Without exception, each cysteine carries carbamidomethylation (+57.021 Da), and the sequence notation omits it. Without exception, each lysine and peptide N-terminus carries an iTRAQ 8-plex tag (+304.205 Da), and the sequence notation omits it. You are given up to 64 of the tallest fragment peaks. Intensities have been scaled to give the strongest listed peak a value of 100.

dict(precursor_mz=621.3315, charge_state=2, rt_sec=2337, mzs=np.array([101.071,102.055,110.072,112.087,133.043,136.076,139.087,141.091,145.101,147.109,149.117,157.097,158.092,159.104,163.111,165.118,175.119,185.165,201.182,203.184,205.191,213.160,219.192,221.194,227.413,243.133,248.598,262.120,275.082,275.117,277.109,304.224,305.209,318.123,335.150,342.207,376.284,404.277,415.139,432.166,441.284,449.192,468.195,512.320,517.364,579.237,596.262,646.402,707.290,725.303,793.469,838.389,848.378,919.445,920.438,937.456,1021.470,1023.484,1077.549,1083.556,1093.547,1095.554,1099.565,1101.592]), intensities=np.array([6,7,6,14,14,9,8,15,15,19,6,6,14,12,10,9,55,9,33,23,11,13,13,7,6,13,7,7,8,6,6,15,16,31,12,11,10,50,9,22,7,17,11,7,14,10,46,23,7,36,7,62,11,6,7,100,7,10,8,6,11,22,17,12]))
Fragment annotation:
  175.119 y1
  335.150 y2
  449.192 y3
  596.262 y4
  725.303 y5
  838.389 y6
  404.277 b1
  517.364 b2
  646.402 b3
  793.469 b4
  158.092 y1-NH3
  318.123 y2-NH3
  432.166 y3-NH3
  579.237 y4-NH3
  707.290 y5-H2O
  376.284 a1
  243.133 internal-LE
  262.120 internal-FN
  275.082 internal-NC
  102.055 imm(E)
  112.087 imm(R-NH3)
  133.043 imm(C(cam))
Call: VLEFNCR
Confidence: 99%
Elemental formula: C47[13C]7H88N15[15N]O15S | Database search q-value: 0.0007 | Residues the ladder does not order: none

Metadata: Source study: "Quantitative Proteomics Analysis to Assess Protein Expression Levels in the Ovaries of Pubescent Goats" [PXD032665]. The material is from Capra hircus. Recorded for this sample: strain: Anhui white goat; material: ovary; itraq mix: prepubertal and pubertal ovaries. The proteins had been digested by trypsin. The spectra were recorded on Q Exactive HF.